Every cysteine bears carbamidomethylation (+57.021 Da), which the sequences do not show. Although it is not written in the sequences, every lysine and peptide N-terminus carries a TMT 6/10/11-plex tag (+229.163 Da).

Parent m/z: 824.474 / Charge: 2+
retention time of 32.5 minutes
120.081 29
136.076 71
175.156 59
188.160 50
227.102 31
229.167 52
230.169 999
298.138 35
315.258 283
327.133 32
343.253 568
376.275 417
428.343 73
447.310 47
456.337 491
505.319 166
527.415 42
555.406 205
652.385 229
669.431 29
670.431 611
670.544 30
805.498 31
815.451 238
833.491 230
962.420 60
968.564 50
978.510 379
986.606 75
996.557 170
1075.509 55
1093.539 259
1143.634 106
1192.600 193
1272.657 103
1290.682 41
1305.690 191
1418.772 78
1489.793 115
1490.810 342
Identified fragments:
376.28 y1
505.32 y2
652.39 y3
815.45 y4
978.51 y5
1093.54 y6
1192.60 y7
1305.69 y8
343.25 b1
456.34 b2
555.41 b3
670.43 b4
833.49 b5
996.56 b6
1143.63 b7
1272.66 b8
315.26 a1
428.34 a2
527.42 a3
805.50 a5
968.56 a6
327.13 internal YY
120.08 imm. F
136.08 imm. Y
230.17 tag ion
Ranked matches:
1. LLVDYYFEK (0.99)
Molecular formula: C75[13C]8H124N12[15N]2O20
Matched intensity: 85%
Bonds covered: 8 of 8
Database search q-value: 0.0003

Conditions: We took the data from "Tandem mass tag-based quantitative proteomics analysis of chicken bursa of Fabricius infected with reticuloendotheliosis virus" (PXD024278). In terms of species, the sample is from Gallus gallus. The sample: strain: specific-pathogen-free chicken; material: bursa of Fabricius; fraction: 5. The peptides result from digestion with trypsin. Spectra were acquired by HCD fragmentation; the instrument was Q Exactive Plus.